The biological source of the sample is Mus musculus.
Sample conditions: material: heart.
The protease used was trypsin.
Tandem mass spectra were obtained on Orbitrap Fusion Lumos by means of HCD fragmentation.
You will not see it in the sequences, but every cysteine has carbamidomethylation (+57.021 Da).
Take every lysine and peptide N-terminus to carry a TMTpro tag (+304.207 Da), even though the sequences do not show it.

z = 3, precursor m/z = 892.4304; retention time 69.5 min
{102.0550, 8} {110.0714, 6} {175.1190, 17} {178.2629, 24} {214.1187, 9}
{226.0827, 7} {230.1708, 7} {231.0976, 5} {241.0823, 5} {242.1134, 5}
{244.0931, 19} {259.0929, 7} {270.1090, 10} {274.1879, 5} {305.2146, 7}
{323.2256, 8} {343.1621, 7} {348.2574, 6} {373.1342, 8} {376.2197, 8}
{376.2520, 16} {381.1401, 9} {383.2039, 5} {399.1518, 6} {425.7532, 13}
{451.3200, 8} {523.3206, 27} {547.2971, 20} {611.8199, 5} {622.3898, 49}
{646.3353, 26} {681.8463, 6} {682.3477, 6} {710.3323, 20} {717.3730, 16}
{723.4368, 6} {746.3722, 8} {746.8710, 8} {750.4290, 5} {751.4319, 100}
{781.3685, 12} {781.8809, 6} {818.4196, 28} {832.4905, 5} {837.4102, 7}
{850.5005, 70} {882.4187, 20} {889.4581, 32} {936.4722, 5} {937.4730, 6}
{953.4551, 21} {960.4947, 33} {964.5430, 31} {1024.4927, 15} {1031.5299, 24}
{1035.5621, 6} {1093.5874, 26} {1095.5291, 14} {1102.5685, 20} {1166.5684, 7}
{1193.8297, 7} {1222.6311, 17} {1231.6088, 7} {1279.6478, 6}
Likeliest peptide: AFVEVNEEGTEAAAATAGMM[Oxidation]TVR
Conf.: weak
Could also be: AFVEVNEEGTEAAAATAGM[Oxidation]MTVR, weak
Too few site-determining ions to place the modification firmly.
Measured neutral mass: 2674.269 Da
Fragment assignments (top candidate): b4 751.4319, b5 850.5005, b3 622.3898, y10-CH4SO 960.4947, y9-CH4SO 889.4581, b6 964.5430, y8-CH4SO 818.4196, b2 523.3206, b7 1093.5874, y6-CH4SO 646.3353, y11-CH4SO 1031.5299, y9 953.4551, y6 710.3323, y8 882.4187, y12-CH4SO 1102.5685, internal-NE 244.0931, b8 1222.6311, y1 175.1190, y7-CH4SO 717.3730, b1 376.2520, y10 1024.4927, y11 1095.5291, y7 781.3685, internal-VN 214.1187, internal-NEE 373.1342, Imm-E 102.0550, y12 1166.5684, y13-CH4SO 1231.6088, internal-EVN 343.1621, internal-NE-H2O 226.0827, whole tag 305.2146, internal-EE 259.0929, a1 348.2574, b9 1279.6478, a4 723.4368, internal-TE 231.0976, y2 274.1879, b5-H2O 832.4905, internal-EE-H2O 241.0823